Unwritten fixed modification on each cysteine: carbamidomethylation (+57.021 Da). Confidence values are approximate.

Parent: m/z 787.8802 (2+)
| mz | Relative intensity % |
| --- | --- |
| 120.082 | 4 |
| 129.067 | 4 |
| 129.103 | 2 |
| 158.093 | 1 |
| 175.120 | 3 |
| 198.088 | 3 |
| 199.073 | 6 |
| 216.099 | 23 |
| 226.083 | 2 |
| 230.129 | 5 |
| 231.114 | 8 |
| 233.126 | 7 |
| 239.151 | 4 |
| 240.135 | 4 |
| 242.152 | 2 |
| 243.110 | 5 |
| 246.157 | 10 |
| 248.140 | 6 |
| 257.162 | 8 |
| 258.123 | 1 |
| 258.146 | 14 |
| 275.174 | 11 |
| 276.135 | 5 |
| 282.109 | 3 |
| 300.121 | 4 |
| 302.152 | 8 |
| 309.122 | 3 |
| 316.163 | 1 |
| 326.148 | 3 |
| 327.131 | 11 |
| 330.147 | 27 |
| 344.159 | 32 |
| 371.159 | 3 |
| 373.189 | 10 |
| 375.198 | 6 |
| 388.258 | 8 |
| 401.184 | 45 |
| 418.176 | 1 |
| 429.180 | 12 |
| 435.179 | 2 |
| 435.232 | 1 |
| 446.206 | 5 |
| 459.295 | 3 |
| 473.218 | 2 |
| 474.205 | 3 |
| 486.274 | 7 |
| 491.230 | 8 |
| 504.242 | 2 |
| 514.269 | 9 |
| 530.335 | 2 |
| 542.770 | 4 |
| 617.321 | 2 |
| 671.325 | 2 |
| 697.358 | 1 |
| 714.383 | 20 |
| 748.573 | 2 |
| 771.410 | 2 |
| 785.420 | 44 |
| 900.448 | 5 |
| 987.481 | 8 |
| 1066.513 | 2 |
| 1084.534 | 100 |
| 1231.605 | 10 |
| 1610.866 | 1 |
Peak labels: {"y1": 175.120, "y2": 246.157, "y3": 375.198, "y4": 504.242, "y6": 714.383, "y7": 785.420, "y8": 900.448, "y9": 987.481, "y10": 1084.534, "y10++": 542.770, "y11": 1231.605, "b2": 216.099, "b3": 344.159, "b4": 491.230, "y1-NH3": 158.093, "y6-NH3": 697.358, "y12-H2O++": 671.325, "b2-H2O": 198.088, "b2-NH3": 199.073, "b3-H2O": 326.148, "b3-NH3": 327.131, "b4-H2O": 473.218, "b4-NH3": 474.205, "a3": 316.163, "internal NQ": 243.110, "internal QF-CO": 248.140, "internal QF": 276.135, "internal PSD-H2O": 282.109, "internal PSD": 300.121, "internal PSDA": 371.159, "internal QFP": 373.189, "immonium F": 120.082}
First choice: TNQFPSDAPLEEAR
Probability: 99%
Mods: none
Monoisotopic mass: 1573.7372 Da
Error: +5.5 ppm
Backbone bonds with an ion: 11 of 13
Source protein: UBX domain-containing protein 4 (UBXN4, Q92575)
Taxon: Homo sapiens
Stretches of unproven order: T1-N2, P9-L10

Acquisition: Sample source (organism): Homo sapiens. MS/MS fragmentation: HCD.